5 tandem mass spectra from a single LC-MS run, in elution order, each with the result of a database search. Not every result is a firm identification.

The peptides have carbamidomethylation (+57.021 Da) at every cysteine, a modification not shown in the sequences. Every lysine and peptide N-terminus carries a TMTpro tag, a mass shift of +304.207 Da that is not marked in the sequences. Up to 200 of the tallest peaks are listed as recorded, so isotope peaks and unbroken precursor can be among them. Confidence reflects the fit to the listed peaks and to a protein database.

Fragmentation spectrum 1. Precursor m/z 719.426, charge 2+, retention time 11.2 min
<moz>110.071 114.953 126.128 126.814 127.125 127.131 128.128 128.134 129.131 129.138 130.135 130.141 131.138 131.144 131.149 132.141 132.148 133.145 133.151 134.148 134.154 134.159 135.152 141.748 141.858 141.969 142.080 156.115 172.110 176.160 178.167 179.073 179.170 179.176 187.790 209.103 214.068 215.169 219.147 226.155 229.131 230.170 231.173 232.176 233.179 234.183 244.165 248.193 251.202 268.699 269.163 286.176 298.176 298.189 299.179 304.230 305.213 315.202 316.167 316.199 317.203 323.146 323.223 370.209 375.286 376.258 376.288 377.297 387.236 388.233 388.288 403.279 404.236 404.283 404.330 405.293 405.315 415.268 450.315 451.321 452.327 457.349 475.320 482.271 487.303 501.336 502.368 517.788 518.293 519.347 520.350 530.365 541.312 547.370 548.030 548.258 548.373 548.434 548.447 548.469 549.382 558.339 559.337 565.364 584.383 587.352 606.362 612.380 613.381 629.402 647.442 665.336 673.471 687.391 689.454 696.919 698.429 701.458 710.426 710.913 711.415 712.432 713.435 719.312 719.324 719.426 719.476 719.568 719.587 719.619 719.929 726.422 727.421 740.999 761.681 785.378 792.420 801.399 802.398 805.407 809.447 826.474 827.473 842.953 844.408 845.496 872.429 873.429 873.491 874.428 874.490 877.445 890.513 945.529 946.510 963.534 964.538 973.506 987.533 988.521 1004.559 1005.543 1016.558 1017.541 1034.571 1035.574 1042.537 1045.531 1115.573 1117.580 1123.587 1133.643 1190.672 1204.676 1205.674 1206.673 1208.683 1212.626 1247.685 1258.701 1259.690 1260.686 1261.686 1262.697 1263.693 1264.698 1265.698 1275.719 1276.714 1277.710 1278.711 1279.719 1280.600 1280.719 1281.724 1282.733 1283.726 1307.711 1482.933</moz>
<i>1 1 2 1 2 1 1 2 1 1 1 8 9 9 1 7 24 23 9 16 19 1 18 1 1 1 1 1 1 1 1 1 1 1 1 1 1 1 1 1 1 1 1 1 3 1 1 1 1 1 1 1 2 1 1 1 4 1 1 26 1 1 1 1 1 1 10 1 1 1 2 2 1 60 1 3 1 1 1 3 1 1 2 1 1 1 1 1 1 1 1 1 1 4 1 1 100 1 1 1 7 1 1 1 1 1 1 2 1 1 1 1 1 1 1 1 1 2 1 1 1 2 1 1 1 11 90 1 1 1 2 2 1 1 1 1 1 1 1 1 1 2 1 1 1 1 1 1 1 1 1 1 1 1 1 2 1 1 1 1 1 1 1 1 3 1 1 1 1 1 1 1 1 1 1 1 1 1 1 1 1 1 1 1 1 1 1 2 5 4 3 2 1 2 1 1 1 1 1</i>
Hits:
- VAHNFNK	confident, 99%
Modified residues: only the fixed ones
Molecular formula: C53[13C]14H106N14[15N]4O16
Explained intensity: 47%
Peak identities:
ion	m/z
imm(H)	110.071
tag reporter	126.128
tag reporter	127.125
tag reporter	127.131
tag reporter	128.128
tag reporter	128.134
tag reporter	129.131
tag reporter	129.138
tag reporter	130.135
tag reporter	130.141
tag reporter	131.138
tag reporter	131.144
tag reporter	131.149
tag reporter	132.141
tag reporter	132.148
tag reporter	133.145
tag reporter	133.151
tag reporter	134.148
tag reporter	134.154
tag reporter	134.159
tag reporter	135.152
intact tag	305.213
internal AHN	323.146
a1+	376.288
b1+	404.283
y1+	451.321
y1+ isotope	452.327
b2+	475.320
y5++	482.271
y6++	517.788
y6++ isotope	518.293
y2+	565.364
a3+	584.383
b3+	612.380
b3+ isotope	613.381
a4+	698.429
p-H2O++	710.426
p-NH3++	710.913
p-NH3++ isotope	711.415
y3+	712.432
y3+ isotope	713.435
p++	719.426
b4+	726.422
b4+ isotope	727.421
y4-NH3+	809.447
y4+	826.474
y4+ isotope	827.473
a5+	845.496
b5+	873.491
b5+ isotope	874.490
y5-NH3+	946.510
y5+	963.534
y5+ isotope	964.538
b6+	987.533
y6-NH3+	1017.541
y6+	1034.571
y6+ isotope	1035.574

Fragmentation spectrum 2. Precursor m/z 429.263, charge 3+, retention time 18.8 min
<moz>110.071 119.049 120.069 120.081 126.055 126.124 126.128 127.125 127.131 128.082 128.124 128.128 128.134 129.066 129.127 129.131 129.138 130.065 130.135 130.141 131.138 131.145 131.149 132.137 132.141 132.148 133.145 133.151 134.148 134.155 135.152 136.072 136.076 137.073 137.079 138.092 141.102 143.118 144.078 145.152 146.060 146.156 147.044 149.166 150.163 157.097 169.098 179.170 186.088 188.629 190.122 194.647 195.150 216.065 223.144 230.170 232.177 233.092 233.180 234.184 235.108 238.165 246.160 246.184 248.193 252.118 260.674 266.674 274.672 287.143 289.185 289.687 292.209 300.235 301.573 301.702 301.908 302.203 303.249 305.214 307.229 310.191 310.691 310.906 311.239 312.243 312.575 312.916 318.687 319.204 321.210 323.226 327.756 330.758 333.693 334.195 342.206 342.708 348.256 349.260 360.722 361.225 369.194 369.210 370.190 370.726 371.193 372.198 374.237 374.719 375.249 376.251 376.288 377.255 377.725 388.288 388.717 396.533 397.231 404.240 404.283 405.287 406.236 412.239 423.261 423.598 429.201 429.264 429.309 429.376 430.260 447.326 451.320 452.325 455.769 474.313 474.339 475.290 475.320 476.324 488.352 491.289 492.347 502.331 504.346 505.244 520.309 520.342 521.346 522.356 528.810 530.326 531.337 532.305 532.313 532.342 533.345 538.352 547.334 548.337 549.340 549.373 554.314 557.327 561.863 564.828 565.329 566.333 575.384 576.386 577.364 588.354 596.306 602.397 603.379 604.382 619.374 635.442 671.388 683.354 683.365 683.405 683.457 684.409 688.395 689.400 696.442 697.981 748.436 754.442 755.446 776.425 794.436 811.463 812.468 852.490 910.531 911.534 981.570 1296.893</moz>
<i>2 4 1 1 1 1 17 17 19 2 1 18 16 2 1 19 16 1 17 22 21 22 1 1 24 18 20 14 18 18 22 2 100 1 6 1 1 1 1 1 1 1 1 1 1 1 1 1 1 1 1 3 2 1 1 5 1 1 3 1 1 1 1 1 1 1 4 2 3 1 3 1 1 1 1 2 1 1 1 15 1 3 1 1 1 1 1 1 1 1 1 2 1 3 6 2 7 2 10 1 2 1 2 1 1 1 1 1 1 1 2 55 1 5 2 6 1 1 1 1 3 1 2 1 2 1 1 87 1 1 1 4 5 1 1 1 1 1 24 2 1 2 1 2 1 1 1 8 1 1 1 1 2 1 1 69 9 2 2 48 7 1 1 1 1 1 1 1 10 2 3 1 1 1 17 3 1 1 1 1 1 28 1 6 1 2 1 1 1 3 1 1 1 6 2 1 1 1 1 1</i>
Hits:
- AVGAYS[Dehydrated]K	fairly confident, 90%
Modified residues: dehydration on S6
Molecular formula: C47[13C]14H98N10[15N]4O15
Explained intensity: 81%
Peak identities:
ion	m/z
tag reporter	126.124
tag reporter	126.128
tag reporter	127.125
tag reporter	127.131
tag reporter	128.124
tag reporter	128.128
tag reporter	128.134
internal GA	129.066
tag reporter	129.127
tag reporter	129.131
tag reporter	129.138
tag reporter	130.135
tag reporter	130.141
tag reporter	131.138
tag reporter	131.145
tag reporter	131.149
tag reporter	132.137
tag reporter	132.141
tag reporter	132.148
tag reporter	133.145
tag reporter	133.151
tag reporter	134.148
tag reporter	134.155
tag reporter	135.152
imm(Y)	136.076
imm(Y) isotope	137.079
internal VG	157.097
internal YS[Dehydrated]	233.092
internal AY	235.108
y2++	260.674
intact tag	305.214
y3-NH3++	333.693
y3-NH3++ isotope	334.195
y3++	342.206
y3++ isotope	342.708
a1+	348.256
a1+ isotope	349.260
y4-NH3++	369.210
b1+	376.251
b1+ isotope	377.255
y4++	377.725
y5-H2O++	397.231
y5++	406.236
p-H2O+++	423.261
p-H2O+++ isotope	423.598
p+++	429.264
a2+	447.326
y1+	451.320
y1+ isotope	452.325
y6++	455.769
b2+	475.320
b2+ isotope	476.324
y2-H2O+	502.331
a3+	504.346
y2+	520.342
y2+ isotope	521.346
b3+	532.342
b3+ isotope	533.345
a4+	575.384
a4+ isotope	576.386
b4+	603.379
b4+ isotope	604.382
y3+	683.405
y3+ isotope	684.409
b5-H2O+	748.436
y4+	754.442
y4+ isotope	755.446
y5-NH3+	794.436
y5+	811.463
y5+ isotope	812.468
y6+	910.531
y6+ isotope	911.534

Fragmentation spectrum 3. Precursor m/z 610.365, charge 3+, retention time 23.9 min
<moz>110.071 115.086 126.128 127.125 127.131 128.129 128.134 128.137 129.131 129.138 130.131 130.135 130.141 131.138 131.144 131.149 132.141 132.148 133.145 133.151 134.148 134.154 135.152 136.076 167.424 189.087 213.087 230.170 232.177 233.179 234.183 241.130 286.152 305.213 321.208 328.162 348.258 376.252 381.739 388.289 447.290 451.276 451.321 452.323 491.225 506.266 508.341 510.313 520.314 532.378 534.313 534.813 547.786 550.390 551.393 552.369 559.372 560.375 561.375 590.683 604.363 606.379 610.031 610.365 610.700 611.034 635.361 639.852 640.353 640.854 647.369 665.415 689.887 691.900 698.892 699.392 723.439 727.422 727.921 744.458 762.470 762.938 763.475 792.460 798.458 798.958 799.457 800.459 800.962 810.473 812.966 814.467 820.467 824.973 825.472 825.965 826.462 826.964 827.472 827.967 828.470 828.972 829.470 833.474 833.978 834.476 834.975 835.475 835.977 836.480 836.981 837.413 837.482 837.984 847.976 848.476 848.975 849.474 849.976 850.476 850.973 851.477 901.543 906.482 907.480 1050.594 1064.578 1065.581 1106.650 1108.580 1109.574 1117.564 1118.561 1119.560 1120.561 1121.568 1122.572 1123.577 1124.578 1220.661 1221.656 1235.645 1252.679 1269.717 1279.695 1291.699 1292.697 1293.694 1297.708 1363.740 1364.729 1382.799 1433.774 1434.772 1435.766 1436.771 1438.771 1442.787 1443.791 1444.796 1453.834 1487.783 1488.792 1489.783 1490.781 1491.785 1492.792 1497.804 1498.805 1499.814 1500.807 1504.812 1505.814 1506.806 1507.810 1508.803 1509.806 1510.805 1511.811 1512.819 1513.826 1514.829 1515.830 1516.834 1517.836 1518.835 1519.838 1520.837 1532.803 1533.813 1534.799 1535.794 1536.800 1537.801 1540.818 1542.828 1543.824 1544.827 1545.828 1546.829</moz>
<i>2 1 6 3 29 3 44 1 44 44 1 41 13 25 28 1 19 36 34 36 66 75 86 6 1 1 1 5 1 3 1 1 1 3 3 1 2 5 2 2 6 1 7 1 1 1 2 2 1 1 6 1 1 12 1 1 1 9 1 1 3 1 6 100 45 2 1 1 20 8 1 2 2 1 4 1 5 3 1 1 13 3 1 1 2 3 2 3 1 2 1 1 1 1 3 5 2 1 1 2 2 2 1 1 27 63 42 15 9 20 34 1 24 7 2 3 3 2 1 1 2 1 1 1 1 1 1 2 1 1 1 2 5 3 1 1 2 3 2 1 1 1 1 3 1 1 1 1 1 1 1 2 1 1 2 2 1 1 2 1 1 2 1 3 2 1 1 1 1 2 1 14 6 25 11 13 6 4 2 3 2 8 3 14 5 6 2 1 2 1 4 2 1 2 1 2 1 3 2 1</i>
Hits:
- AAIYSTRPDVK	confident, 99%
Modified residues: only the fixed ones
Molecular formula: C70[13C]14H139N17[15N]4O23
Explained intensity: 63%
Peak identities:
ion	m/z
tag reporter	126.128
tag reporter	127.125
tag reporter	127.131
tag reporter	128.129
tag reporter	128.134
tag reporter	128.137
tag reporter	129.131
tag reporter	129.138
tag reporter	130.131
tag reporter	130.135
tag reporter	130.141
tag reporter	131.138
tag reporter	131.144
tag reporter	131.149
tag reporter	132.141
tag reporter	132.148
tag reporter	133.145
tag reporter	133.151
tag reporter	134.148
tag reporter	134.154
tag reporter	135.152
imm(Y)	136.076
intact tag	305.213
a1+	348.258
b1+	376.252
y4++	381.739
b2+	447.290
y5-NH3++	451.276
y1+	451.321
y1+ isotope	452.323
y6++	510.313
a3+	532.378
b7++	534.313
b7++ isotope	534.813
y2+	550.390
y2+ isotope	551.393
b3+	560.375
b3+ isotope	561.375
p-H2O+++	604.363
p+++	610.365
p+++ isotope	610.700
p+++ 2nd isotope	611.034
y8++	635.361
b9++	640.353
b9++ isotope	640.854
y3+	665.415
b10++	689.887
y9++	691.900
b4+	723.439
y10++	727.422
y10++ isotope	727.921
y4-H2O+	744.458
y4+	762.470
y4+ isotope	763.475
b5-H2O+	792.460
b5+	810.473
y5-NH3+	901.543
b7-NH3+	1050.594
y7+	1106.650
y8-NH3+	1252.679
y8+	1269.717
b9+	1279.695
y9+	1382.799
y10+	1453.834

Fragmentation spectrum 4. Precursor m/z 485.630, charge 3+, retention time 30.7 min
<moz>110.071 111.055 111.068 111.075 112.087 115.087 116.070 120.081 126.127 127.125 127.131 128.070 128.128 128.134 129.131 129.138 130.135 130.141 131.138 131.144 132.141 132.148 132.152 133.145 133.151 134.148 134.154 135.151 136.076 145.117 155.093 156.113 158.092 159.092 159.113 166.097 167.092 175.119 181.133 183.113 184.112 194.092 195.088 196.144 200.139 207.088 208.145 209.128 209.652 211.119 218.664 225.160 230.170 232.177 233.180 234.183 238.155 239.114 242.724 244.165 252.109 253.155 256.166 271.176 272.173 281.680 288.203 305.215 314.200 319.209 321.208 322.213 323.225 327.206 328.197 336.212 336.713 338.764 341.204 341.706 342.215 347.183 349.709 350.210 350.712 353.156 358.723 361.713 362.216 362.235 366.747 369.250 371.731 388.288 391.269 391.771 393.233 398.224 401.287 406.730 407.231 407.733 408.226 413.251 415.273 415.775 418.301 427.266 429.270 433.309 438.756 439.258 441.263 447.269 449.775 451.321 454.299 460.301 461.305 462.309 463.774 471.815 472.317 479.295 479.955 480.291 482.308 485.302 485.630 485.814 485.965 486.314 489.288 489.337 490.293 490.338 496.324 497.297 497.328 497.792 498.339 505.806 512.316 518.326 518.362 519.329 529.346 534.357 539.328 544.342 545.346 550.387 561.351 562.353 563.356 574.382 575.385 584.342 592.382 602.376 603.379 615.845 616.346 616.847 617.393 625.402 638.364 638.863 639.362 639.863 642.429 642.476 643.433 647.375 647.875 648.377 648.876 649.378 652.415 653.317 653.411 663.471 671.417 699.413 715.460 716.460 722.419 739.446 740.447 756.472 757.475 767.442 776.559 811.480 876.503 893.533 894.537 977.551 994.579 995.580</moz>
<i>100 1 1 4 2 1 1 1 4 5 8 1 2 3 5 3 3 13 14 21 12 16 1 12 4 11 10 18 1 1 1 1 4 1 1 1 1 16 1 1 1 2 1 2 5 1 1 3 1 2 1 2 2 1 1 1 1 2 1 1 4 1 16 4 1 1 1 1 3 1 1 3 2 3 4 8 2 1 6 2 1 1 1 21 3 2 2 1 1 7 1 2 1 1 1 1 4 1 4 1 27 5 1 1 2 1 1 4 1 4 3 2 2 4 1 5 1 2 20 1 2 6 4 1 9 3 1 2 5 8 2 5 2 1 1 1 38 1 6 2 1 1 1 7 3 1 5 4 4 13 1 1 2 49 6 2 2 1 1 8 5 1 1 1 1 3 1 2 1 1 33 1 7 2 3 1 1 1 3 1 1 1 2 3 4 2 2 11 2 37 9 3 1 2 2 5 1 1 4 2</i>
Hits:
- GVTHNIQLLR	leaning, 75%
Peak identities:
ion	m/z
imm(H)	110.071
imm(H) isotope	111.075
imm(R-NH3)	112.087
tag reporter	126.127
tag reporter	127.125
tag reporter	127.131
tag reporter	128.128
tag reporter	128.134
tag reporter	129.131
tag reporter	129.138
tag reporter	130.135
tag reporter	130.141
tag reporter	131.138
tag reporter	131.144
tag reporter	132.141
tag reporter	132.148
tag reporter	132.152
tag reporter	133.145
tag reporter	133.151
tag reporter	134.148
tag reporter	134.154
tag reporter	135.151
y1-NH3+	158.092
y1+	175.119
internal TH-CO	211.119
internal TH	239.114
internal HN	252.109
y2-NH3+	271.176
y2+	288.203
intact tag	305.215
b4-H2O++	341.204
b4-H2O++ isotope	341.706
b4++	350.210
b4++ isotope	350.712
internal THN	353.156
b1+	362.235
b5-H2O++	398.224
y3+	401.287
b5++	407.231
b5++ isotope	407.733
a2+	433.309
y7-NH3++	438.756
y7-NH3++ isotope	439.258
y7++	447.269
b2+	461.305
b2+ isotope	462.309
b6++	463.774
p-NH3+++	479.955
p-NH3+++ isotope	480.291
p+++	485.630
p+++ isotope	485.965
y8++	497.792
y4-NH3+	512.316
y4+	529.346
a3+	534.357
b3-H2O+	544.342
b3-H2O+ isotope	545.346
b3+	562.353
b3+ isotope	563.356
b8++	584.342
y5-NH3+	625.402
y5+	642.429
y5+ isotope	643.433
a4+	671.417
b4+	699.413
y6-NH3+	739.446
y6-NH3+ isotope	740.447
y6+	756.472
y6+ isotope	757.475
y7-NH3+	876.503
y7+	893.533
y7+ isotope	894.537
y8-NH3+	977.551
y8+	994.579
y8+ isotope	995.580

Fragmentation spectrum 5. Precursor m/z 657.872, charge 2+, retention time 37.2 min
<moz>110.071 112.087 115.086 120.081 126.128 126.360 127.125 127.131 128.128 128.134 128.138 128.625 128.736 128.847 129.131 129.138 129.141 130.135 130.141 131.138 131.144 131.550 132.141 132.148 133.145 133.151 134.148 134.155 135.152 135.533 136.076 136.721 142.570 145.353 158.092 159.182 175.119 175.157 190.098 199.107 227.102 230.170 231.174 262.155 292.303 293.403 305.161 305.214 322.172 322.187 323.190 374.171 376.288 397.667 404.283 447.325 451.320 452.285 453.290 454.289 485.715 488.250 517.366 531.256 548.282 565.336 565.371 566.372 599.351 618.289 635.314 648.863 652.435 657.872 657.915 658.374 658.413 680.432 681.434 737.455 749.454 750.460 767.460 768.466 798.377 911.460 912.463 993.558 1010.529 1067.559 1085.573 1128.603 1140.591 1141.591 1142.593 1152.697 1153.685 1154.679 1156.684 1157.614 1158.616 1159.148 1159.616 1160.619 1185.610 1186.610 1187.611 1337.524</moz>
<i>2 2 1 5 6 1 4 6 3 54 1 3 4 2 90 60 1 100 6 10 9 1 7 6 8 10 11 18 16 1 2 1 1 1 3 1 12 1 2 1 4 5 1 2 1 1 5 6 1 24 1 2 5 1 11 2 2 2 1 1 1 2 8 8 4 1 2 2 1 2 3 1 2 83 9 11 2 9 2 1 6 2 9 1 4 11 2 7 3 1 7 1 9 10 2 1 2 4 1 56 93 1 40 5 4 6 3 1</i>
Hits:
- VLYSPEFR	confident, 99%
Modified residues: only the fixed ones
Molecular formula: C56[13C]7H96N12[15N]2O16
Explained intensity: 68%
Peak identities:
ion	m/z
imm(R-NH3)	112.087
imm(F)	120.081
tag reporter	126.128
tag reporter	127.125
tag reporter	127.131
tag reporter	128.128
tag reporter	128.134
tag reporter	128.138
tag reporter	129.131
tag reporter	129.138
tag reporter	129.141
tag reporter	130.135
tag reporter	130.141
tag reporter	131.138
tag reporter	131.144
tag reporter	132.141
tag reporter	132.148
tag reporter	133.145
tag reporter	133.151
tag reporter	134.148
tag reporter	134.155
tag reporter	135.152
imm(Y)	136.076
y1-NH3+	158.092
y1+	175.119
y2-NH3+	305.161
intact tag	305.214
y2+	322.187
y2+ isotope	323.190
internal PEF	374.171
a1+	376.288
b1+	404.283
b2+	517.366
y4-NH3+	531.256
y4+	548.282
y5-NH3+	618.289
y5+	635.314
p-H2O++	648.863
a3+	652.435
p++	657.872
p++ isotope	658.374
b3+	680.432
b3+ isotope	681.434
b4-H2O+	749.454
b4-H2O+ isotope	750.460
b4+	767.460
b4+ isotope	768.466
y6+	798.377
y7+	911.460
y7+ isotope	912.463
b6+	993.558

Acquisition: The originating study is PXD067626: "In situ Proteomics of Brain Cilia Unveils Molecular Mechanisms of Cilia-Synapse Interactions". Sample organism: Mus musculus. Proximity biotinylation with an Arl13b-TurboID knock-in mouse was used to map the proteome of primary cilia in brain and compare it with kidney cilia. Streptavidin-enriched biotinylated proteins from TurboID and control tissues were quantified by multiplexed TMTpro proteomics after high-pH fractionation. Sample conditions: extract: streptavidin-enriched biotinylated proteins; fraction: fraction 6. The protease here was trypsin. MS2 fragmentation method: HCD.